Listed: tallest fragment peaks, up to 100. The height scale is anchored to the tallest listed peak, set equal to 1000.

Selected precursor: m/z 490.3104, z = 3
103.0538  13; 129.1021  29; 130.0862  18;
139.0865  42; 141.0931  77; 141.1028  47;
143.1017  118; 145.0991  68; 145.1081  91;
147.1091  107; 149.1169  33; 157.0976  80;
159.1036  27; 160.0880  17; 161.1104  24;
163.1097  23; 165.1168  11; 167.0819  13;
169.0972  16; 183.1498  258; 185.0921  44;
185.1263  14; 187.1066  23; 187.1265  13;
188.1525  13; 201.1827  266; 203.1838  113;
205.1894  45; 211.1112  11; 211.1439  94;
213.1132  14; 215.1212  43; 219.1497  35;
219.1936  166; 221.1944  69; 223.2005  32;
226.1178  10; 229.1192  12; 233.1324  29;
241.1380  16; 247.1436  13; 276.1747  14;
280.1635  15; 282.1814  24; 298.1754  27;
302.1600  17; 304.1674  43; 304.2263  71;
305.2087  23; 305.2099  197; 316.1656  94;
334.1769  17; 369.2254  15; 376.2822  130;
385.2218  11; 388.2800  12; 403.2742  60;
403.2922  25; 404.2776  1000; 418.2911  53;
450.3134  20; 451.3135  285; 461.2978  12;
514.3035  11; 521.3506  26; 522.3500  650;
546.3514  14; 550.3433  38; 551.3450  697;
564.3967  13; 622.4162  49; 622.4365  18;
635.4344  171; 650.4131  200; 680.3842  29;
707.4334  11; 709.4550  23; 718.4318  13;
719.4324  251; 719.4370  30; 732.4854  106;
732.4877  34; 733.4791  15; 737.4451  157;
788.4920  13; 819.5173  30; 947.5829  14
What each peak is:
  157.0976 SP-CO internal
  167.0819 SP-H2O internal
  169.0972 VS-H2O internal
  183.1498 PL-CO internal
  185.0921 SP internal
  185.1263 LA internal
  187.1066 VS internal
  211.1439 PL internal
  219.1497 FV-CO internal
  247.1436 FV internal
  280.1635 SPL-H2O internal
  282.1814 PLA internal
  298.1754 SPL internal
  305.2099 whole tag
  376.2822 a1
  404.2776 b1
  451.3135 y1
  522.3500 y2
  551.3450 b2
  622.4162 a3
  635.4344 y3
  650.4131 b3
  719.4370 b4-H2O
  732.4877 y4
  737.4451 b4
  819.5173 y5
  947.5829 b6
Best hit: (itraq8)-VFVSPLAK(itraq8) (prob. 99%)
Chemical formula: C56[13C]14H117N15[15N]2O16 | Monoisotopic mass: 1467.9275 Da | Bonds covered: 7 of 7 | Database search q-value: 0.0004 | From protein: Dihydrolipoyllysine-residue acetyltransferase component of pyruvate dehydrogenase complex, mitochondrial (Dlat, Q8BMF4) | Precursor neutral mass: 1467.909 Da

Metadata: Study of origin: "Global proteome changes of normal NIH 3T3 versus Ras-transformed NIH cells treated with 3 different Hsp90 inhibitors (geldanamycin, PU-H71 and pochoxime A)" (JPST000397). The specimen is from Mus musculus. Recorded for this sample: material: cultured fibroblast cells; time: 24 h treatment; medium: DMEM with 10% fetal bovine serum; mixed in run: normal NIH-3T3 and Ras-transformed NIH-3T3 cells treated with vehicle (DMSO), geldanamycin, PU-H71 or pochoxime A. Proteins were cut into peptides with trypsin. These spectra were measured on TripleTOF 5600.